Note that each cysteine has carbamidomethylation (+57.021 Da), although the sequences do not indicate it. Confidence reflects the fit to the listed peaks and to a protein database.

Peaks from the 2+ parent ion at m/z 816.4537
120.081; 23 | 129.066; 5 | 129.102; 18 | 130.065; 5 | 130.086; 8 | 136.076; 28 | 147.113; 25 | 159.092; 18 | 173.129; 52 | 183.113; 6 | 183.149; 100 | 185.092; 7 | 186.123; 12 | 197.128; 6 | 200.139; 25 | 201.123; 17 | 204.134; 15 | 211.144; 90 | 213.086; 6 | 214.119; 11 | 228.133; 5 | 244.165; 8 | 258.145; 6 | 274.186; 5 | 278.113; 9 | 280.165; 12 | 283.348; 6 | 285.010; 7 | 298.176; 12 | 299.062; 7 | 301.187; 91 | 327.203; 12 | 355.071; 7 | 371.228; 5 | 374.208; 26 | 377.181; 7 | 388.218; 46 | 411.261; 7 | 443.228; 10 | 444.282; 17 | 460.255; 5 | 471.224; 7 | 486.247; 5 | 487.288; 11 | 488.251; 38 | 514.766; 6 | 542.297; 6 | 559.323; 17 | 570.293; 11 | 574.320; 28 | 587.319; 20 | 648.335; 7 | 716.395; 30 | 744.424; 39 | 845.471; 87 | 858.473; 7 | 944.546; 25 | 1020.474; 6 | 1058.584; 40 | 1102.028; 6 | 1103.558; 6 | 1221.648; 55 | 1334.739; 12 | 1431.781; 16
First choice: SIPLYNVTGLSVSPGK (near certain)
Modifications: none | Chemical formula: C74H122N18O23 | Precursor error: -0.1 ppm | Precursor neutral mass: 1630.893 Da | Residues the ladder does not order: S1-I2, G9-L10
Explained peaks:
120.081; 23 = n/a | 129.066; 5 = n/a | 129.102; 18 = y1-H2O+ | 130.065; 5 = n/a | 130.086; 8 = y1-NH3+ | 136.076; 28 = Y immonium | 147.113; 25 = y1+ | 159.092; 18 = n/a | 173.129; 52 = a2+ | 183.113; 6 = b2-H2O+ | 183.149; 100 = int IP-CO | 185.092; 7 = int SP | 186.123; 12 = y2-H2O+ | 197.128; 6 = n/a | 200.139; 25 = n/a | 201.123; 17 = b2+ | 204.134; 15 = y2+ | 211.144; 90 = int IP | 213.086; 6 = n/a | 214.119; 11 = int NV | 228.133; 5 = n/a | 244.165; 8 = n/a | 258.145; 6 = int VTG | 274.186; 5 = n/a | 278.113; 9 = int YN | 280.165; 12 = b3-H2O+ | 283.348; 6 = n/a | 285.010; 7 = n/a | 298.176; 12 = b3+ | 299.062; 7 = n/a | 301.187; 91 = y3+ | 327.203; 12 = n/a | 355.071; 7 = n/a | 371.228; 5 = int VTGL | 374.208; 26 = int PLY | 377.181; 7 = int YNV | 388.218; 46 = y4+ | 411.261; 7 = b4+ | 443.228; 10 = n/a | 444.282; 17 = n/a | 460.255; 5 = n/a | 471.224; 7 = n/a | 486.247; 5 = n/a | 487.288; 11 = y5+ | 488.251; 38 = int PLYN | 514.766; 6 = n/a | 542.297; 6 = n/a | 559.323; 17 = n/a | 570.293; 11 = n/a | 574.320; 28 = b5+ | 587.319; 20 = int PLYNV | 648.335; 7 = n/a | 716.395; 30 = y14++ | 744.424; 39 = y8+ | 845.471; 87 = y9+ | 858.473; 7 = n/a | 944.546; 25 = y10+ | 1020.474; 6 = n/a | 1058.584; 40 = b10+ | 1102.028; 6 = n/a | 1103.558; 6 = n/a | 1221.648; 55 = y12+ | 1334.739; 12 = y13+ | 1431.781; 16 = y14+

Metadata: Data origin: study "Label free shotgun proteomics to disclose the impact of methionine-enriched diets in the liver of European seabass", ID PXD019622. The analysed material came from Dicentrarchus labrax. Experimental condition: material: liver; time: 85 days of feeding. Cleaved with trypsin. The peptides were measured on Q Exactive.